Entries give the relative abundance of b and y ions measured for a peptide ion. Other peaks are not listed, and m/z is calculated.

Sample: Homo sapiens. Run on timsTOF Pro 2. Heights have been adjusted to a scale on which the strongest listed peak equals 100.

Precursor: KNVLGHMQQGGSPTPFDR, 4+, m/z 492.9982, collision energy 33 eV
267.637 80 y4 2+
290.146 37 y2
318.161 70 y5 2+
325.193 52 b6 2+
437.214 97 y3
454.742 43 b8 2+
512.319 73 b5
518.771 65 b9 2+
534.267 100 y4
547.282 49 b10 2+
575.793 70 b11 2+
619.309 36 b12 2+
635.315 53 y5
649.378 42 b6
732.367 34 y6
780.419 28 b7
1061.501 33 y10
1150.579 27 b11
1237.611 28 b12

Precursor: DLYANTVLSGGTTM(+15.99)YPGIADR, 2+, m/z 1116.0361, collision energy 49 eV
229.118 11 b2
290.146 27 y2
361.183 76 y3
392.182 33 b3
463.219 39 b4
474.267 13 y4
531.289 33 y5
577.262 37 b5
628.341 100 y6
678.309 38 b6
777.378 46 b7
791.405 15 y7
890.462 65 b8
938.440 28 y8
977.494 33 b9
1034.515 20 b10
1039.488 15 y9
1091.537 24 b11
1140.535 10 y10
1192.584 35 b12
1197.557 31 y11
1254.578 27 y12
1293.632 27 b13
1341.610 47 y13
1454.694 23 y14
1553.763 17 y15
1603.731 24 b15

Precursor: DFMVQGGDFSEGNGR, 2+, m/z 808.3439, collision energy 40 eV
263.103 57 b2
346.183 85 y3
394.143 100 b3
403.205 56 y4
493.212 42 b4
619.279 39 y6
735.313 51 b7
766.348 88 y7
850.340 57 b8
881.375 43 y8
938.396 81 y9
995.418 82 y10
997.408 16 b9
1123.476 71 y11
1213.483 36 b11
1222.545 25 y12
1353.585 34 y13

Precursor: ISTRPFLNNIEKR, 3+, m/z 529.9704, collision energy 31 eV
432.257 72 y3
522.285 100 b9 2+
659.383 50 y5
694.394 99 y11 2+
702.393 54 b6
737.910 68 y12 2+
773.426 62 y6
815.477 40 b7
1043.563 77 b9

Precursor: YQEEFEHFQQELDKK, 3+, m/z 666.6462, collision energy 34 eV
275.208 36 y2
292.129 28 b2
421.172 26 b3
550.214 20 b4
586.807 41 y9 2+
651.328 22 y10 2+
724.862 42 y11 2+
760.420 26 y6
789.383 29 y12 2+
853.905 100 y13 2+
888.479 19 y7
917.934 39 y14 2+
1035.547 19 y8
1301.648 17 y10
1495.612 28 b11

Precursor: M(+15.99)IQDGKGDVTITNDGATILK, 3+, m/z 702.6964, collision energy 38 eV
260.197 35 y2
261.127 35 b2
373.281 21 y3
389.185 33 b3
431.192 100 b8 2+
466.756 37 y9 2+
474.329 67 y4
480.726 79 b9 2+
504.212 21 b4
523.298 50 y10 2+
531.250 65 b10 2+
561.234 26 b5
587.792 38 b11 2+
602.387 57 y6
638.316 42 b12 2+
689.329 36 b6
717.414 10 y7
746.350 24 b7
773.428 27 y15 2+
781.362 25 b15 2+
831.457 68 y8
859.452 36 y17 2+
861.377 14 b8
867.404 16 b17 2+
923.481 29 y18 2+
932.505 4 y9
960.445 46 b9
980.023 40 y19 2+
980.488 27 b19 2+
1045.589 50 y10
1061.493 34 b10
1146.636 4 y11
1174.577 29 b11
1275.625 16 b12

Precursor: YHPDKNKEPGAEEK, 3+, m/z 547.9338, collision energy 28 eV
301.130 51 b2
442.225 42 b7 2+
501.249 29 y9 2+
506.746 30 b8 2+
513.209 31 b4
533.257 36 y5
565.296 18 y10 2+
622.810 34 y11 2+
630.309 30 y6
671.336 100 y12 2+
683.823 72 b12 2+
739.865 39 y13 2+
748.344 39 b13 2+
883.442 43 b7
887.447 21 y8
1129.585 23 y10

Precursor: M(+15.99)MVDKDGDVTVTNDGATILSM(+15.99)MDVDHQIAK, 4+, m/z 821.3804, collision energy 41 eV
459.293 75 y4
493.179 83 b4
596.352 79 y5
711.378 52 y6
711.816 100 b13 2+
809.402 93 y14 2+
810.447 43 y7
930.945 72 y17 2+
996.966 78 b19 2+
1038.490 74 y19 2+
1108.465 62 b10
1207.533 81 b11
1617.797 29 y14

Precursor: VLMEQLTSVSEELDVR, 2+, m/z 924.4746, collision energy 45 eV
344.200 25 b3
389.214 19 y3
473.243 25 b4
502.298 14 y4
601.301 13 b5
631.341 8 y5
714.385 17 b6
760.384 32 y6
815.433 21 b7
847.416 100 y7
902.465 24 b8
946.484 17 y8
1001.534 17 b9
1033.516 21 y9
1134.564 27 y10
1247.648 17 y11
1375.706 28 y12
1504.749 13 y13

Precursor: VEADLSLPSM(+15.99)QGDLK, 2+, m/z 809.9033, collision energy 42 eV
375.224 66 y3
432.245 53 y4
528.266 87 b5
728.383 88 b7
825.435 54 b8
891.424 100 y8
1004.508 86 y9
1091.540 34 y10
1390.688 79 y13

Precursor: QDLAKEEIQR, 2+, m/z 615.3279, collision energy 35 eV
303.178 42 y2
357.177 53 b3
416.262 64 y3
545.304 39 y4
674.347 52 y5
802.442 100 y6
814.394 45 b7
873.479 45 y7
986.563 18 y8

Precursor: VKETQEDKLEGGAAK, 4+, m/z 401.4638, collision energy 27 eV
357.213 24 b3
403.230 100 y5
532.273 66 y6
623.817 34 y12 2+
645.357 42 y7
830.389 38 b7
888.479 5 y9
958.484 29 b8